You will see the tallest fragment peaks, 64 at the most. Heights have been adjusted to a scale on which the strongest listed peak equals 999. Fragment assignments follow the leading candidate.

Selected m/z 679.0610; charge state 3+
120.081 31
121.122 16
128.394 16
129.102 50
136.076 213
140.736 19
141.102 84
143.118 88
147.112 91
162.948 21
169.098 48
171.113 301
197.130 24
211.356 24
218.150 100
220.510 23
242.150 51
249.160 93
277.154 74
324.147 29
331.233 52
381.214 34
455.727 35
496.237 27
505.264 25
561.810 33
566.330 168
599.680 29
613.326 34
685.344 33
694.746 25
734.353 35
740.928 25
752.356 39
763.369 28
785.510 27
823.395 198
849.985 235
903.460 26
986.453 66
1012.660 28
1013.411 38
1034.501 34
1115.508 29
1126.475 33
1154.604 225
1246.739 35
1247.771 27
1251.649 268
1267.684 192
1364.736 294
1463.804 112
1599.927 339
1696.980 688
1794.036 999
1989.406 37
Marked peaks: y1+ 147.112, y2+ 218.150, y3+ 331.233, y7+ 785.510, y9+ 1012.660, y11+ 1246.739, y14+ 1599.927, y15+ 1696.980, y16+ 1794.036, b2+ 171.113, b3+ 242.150, y1-H2O+ 129.102, a2+ 143.118, int. AP-CO 141.102, int. AP 169.098, int. PPQQPH 685.344
Proposed peptide: VAAPPPQQPHQVLELVIAK
Est. probability: 99%
Monoisotopic mass: 2034.1626 Da | Neutral mass: 2034.161 Da | Residues whose order the peaks leave open: V1-A2, P6-Q8, P9-H10, Q11-V12, L13-V16

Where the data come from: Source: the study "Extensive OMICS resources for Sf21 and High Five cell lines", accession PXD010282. Species listed for the study: Spodoptera frugiperda and Trichoplusia ni. Experimental condition: strain: High Five; material: cells; extract: tryptic peptides, high pH reversed-phase prefractionated; method: MaxQuant Andromeda peak list, HCD FTMS. The enzyme used for digestion was trypsin. Fragment m/z values are singly charged equivalents where a charge could be assigned, and as recorded otherwise.